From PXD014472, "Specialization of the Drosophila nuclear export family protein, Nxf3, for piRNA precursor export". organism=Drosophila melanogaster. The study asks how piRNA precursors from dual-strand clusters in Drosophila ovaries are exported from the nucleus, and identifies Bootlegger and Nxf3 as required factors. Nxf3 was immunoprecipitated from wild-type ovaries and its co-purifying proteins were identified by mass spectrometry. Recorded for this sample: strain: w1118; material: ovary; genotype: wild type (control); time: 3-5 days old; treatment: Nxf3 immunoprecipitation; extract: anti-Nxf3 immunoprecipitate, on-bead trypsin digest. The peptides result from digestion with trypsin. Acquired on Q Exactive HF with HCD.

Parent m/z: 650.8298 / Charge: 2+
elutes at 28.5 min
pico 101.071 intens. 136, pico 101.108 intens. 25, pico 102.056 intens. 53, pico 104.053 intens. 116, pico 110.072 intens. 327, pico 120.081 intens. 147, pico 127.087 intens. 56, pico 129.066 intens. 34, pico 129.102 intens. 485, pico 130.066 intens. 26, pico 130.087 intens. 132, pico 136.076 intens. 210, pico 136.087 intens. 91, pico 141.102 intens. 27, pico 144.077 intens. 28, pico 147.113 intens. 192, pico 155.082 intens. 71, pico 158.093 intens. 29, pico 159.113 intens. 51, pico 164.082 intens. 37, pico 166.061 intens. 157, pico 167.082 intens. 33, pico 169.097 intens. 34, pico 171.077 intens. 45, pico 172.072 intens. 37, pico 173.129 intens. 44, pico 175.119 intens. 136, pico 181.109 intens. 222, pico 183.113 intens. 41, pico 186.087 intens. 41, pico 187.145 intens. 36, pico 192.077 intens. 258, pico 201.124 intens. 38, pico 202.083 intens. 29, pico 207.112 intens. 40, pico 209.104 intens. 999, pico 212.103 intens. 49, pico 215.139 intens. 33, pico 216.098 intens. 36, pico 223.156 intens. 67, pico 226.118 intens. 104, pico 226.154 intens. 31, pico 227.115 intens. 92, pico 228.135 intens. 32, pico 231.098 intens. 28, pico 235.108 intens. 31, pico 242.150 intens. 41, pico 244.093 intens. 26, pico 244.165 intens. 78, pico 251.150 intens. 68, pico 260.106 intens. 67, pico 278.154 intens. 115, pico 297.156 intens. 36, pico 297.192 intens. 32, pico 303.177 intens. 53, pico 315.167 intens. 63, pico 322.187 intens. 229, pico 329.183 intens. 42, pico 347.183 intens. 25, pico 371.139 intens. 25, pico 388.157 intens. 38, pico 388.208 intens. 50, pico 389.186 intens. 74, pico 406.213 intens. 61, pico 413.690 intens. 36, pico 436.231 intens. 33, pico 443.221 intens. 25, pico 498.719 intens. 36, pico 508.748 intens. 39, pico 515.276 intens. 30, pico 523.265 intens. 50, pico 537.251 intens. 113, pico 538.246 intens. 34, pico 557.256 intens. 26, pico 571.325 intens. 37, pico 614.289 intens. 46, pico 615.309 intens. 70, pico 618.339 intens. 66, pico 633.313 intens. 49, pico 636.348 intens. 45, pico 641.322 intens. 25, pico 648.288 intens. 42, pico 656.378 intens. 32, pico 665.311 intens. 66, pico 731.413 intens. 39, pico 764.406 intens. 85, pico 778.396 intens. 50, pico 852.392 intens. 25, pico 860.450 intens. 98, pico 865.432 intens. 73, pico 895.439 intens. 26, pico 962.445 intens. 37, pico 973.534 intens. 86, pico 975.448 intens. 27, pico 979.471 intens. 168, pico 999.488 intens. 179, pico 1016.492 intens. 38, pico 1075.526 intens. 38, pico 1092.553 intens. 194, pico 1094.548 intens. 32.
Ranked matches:
1) AHLNSIQMQMK: confident, 99%
Theoretical neutral mass: 1299.6428 Da
Precursor mass error: +1.8 ppm
Explained intensity: 59%
Protein match: GH14561p (Vps24, Q9VN02)
Explained peaks:
y(1)	147.11
y(2)	278.15
y(3)	406.21
y(4)	537.25
y(5)	665.31
y(6)	778.40
y(7)	865.43
y(8)	979.47
y(9)	1092.55
y(10)^2+	615.31
b(2)	209.10
b(3)	322.19
b(4)	436.23
b(5)	523.27
b(6)	636.35
b(7)	764.41
b(8)	895.44
y(1)-18	129.10
y(1)-17	130.09
y(3)-17	389.19
y(5)-17	648.29
y(8)-17	962.45
y(9)-17	1075.53
b(6)-18	618.34
a(2)	181.11
int. SI-28	173.13
int. SI-18	183.11
int. SI	201.12
int. NS	202.08
int. HL-28	223.16
int. LN	228.14
int. IQ	242.15
int. HL	251.15
int. QM	260.11
int. LNS-18	297.16
int. LNS	315.17
int. SIQ	329.18
immonium Q	101.07
immonium K	101.11
immonium M	104.05
immonium H	110.07